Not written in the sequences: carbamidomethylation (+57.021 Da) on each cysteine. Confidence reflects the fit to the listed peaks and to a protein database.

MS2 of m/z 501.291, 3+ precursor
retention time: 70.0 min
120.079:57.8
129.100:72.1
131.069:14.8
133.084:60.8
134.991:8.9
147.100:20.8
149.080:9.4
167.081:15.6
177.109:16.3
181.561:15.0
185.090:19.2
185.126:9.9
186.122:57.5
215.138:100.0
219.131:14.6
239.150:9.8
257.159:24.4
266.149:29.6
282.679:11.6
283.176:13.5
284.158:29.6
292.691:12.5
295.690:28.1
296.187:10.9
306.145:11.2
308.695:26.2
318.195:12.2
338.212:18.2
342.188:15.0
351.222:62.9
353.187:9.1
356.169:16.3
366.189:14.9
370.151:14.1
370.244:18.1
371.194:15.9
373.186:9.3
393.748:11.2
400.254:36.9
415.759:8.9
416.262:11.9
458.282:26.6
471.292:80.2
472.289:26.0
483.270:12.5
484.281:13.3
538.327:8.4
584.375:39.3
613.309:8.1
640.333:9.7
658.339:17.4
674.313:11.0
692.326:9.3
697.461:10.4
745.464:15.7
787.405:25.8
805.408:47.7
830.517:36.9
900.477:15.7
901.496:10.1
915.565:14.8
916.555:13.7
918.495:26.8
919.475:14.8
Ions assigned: 215.138 y(2); 400.254 y(4); 471.292 y(5); 584.375 y(6); 292.691 y(6)(2+); 697.461 y(7); 658.339 b(7); 805.408 b(8); 918.495 b(9); 640.333 b(7)-H2O; 787.405 b(8)-H2O; 900.477 b(9)-H2O; 257.159 internal AGK; 283.176 internal GKP; 306.145 internal TGF; 370.244 internal LAGK; 120.079 imm(F)
Suggested sequence: LGSEITGFLLAGKPV (fairly high, 90%)
Bonds covered: 6 of 14
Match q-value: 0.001
From protein: Secretoglobin family 1D member 1 (SCGB1D1, O95968)
Location: 27-41
Residues whose order the peaks leave open: L1-G7, G12-K13, P14-V15

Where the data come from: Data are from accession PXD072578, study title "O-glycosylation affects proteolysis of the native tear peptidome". The sample material stems from Homo sapiens. Sample conditions: material: tear fluid; extract: endogenous peptides (10 kDa filtrate). Take into account that no protease digestion was applied to these peptides. Instrument = Orbitrap Eclipse; fragmentation = HCD.